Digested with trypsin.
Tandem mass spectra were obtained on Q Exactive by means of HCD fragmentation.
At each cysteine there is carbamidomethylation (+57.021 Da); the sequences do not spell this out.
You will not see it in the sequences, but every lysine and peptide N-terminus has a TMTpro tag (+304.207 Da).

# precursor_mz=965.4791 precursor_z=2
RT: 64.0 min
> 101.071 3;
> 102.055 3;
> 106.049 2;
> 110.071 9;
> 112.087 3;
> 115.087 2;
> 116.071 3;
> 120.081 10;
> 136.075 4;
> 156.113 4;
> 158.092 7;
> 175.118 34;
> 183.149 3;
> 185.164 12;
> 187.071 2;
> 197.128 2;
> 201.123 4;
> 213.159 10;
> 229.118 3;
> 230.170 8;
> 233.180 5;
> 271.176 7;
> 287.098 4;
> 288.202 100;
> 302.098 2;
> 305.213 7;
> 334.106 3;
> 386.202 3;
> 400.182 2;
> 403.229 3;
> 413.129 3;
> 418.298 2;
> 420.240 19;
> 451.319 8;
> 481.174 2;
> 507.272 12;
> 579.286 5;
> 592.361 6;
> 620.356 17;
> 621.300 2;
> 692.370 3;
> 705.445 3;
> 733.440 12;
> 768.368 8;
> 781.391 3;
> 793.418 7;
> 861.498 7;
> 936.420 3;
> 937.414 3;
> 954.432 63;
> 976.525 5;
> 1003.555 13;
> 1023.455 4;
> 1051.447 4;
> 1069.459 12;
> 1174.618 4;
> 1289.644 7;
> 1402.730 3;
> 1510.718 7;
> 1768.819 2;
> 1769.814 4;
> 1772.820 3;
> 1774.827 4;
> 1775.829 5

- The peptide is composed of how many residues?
  Residue count: 14.

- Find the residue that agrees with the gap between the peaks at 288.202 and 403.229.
  Measured gap 115.027 versus residue mass 115.027: a match to aspartate (D).

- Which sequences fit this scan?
  DSLLQDGEFSMDLR
Conf.: 99%

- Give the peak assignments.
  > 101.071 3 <immonium Q>;
> 102.055 3 <immonium E>;
> 106.049 2 <?>;
> 110.071 9 <?>;
> 112.087 3 <immonium R-NH3>;
> 115.087 2 <?>;
> 116.071 3 <?>;
> 120.081 10 <immonium F>;
> 136.075 4 <?>;
> 156.113 4 <?>;
> 158.092 7 <y1-NH3>;
> 175.118 34 <y1>;
> 183.149 3 <?>;
> 185.164 12 <?>;
> 187.071 2 <int. GE>;
> 197.128 2 <?>;
> 201.123 4 <int. SL>;
> 213.159 10 <?>;
> 229.118 3 <int. DL>;
> 230.170 8 <?>;
> 233.180 5 <?>;
> 271.176 7 <y2-NH3>;
> 287.098 4 <?>;
> 288.202 100 <y2>;
> 302.098 2 <int. DGE>;
> 305.213 7 <intact tag>;
> 334.106 3 <int. SMD>;
> 386.202 3 <y3-NH3>;
> 400.182 2 <?>;
> 403.229 3 <y3>;
> 413.129 3 <?>;
> 418.298 2 <?>;
> 420.240 19 <b1>;
> 451.319 8 <?>;
> 481.174 2 <int. FSMD>;
> 507.272 12 <b2>;
> 579.286 5 <?>;
> 592.361 6 <a3>;
> 620.356 17 <b3>;
> 621.300 2 <y5>;
> 692.370 3 <?>;
> 705.445 3 <a4>;
> 733.440 12 <b4>;
> 768.368 8 <y6>;
> 781.391 3 <?>;
> 793.418 7 <?>;
> 861.498 7 <b5>;
> 936.420 3 <y8-H2O>;
> 937.414 3 <y8-NH3>;
> 954.432 63 <y8>;
> 976.525 5 <b6>;
> 1003.555 13 <?>;
> 1023.455 4 <?>;
> 1051.447 4 <y9-H2O>;
> 1069.459 12 <y9>;
> 1174.618 4 <?>;
> 1289.644 7 <?>;
> 1402.730 3 <?>;
> 1510.718 7 <y13>;
> 1768.819 2 <?>;
> 1769.814 4 <?>;
> 1772.820 3 <?>;
> 1774.827 4 <?>;
> 1775.829 5 <?>

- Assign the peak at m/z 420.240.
  The peak at m/z 420.240 comes from b1, that is, the first residue (D), charge 1+.